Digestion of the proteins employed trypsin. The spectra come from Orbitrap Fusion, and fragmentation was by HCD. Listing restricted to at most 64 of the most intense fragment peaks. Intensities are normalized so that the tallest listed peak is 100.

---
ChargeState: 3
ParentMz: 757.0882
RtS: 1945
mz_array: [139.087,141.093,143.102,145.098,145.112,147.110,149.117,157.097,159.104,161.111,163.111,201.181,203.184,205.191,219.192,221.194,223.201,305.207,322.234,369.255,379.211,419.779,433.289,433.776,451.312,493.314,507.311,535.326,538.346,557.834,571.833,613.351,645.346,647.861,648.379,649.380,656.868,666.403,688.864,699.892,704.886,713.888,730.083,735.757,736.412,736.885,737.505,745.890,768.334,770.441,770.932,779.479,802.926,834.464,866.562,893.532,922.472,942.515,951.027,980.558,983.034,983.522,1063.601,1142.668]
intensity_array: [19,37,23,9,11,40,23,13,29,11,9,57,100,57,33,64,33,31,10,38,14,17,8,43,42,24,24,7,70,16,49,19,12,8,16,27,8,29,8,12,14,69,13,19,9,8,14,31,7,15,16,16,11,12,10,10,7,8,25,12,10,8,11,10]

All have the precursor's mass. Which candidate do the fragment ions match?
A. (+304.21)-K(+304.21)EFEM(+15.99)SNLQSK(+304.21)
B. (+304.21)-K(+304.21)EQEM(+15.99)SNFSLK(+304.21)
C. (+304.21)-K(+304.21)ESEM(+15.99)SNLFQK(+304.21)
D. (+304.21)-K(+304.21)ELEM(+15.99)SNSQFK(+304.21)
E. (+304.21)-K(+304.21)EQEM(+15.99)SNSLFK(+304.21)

A, namely (+304.21)-K(+304.21)EFEM(+15.99)SNLQSK(+304.21).

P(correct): 99%
Peak labels: y1 (451.312); y2 (538.346); y3 (666.403); y4 (779.479); y5 (893.532); y6 (980.558); b1 (737.505); b1^2 (369.255); b2 (866.562); b2^2 (433.776); b3^2 (507.311); b4 (1142.668); b4^2 (571.833); b5^2 (645.346); b6^2 (688.864); b7^2 (745.890); y3-NH3 (649.380); y7-CH4SO (1063.601); b7-H2O^2 (736.885); parent-CH4SO^3 (735.757)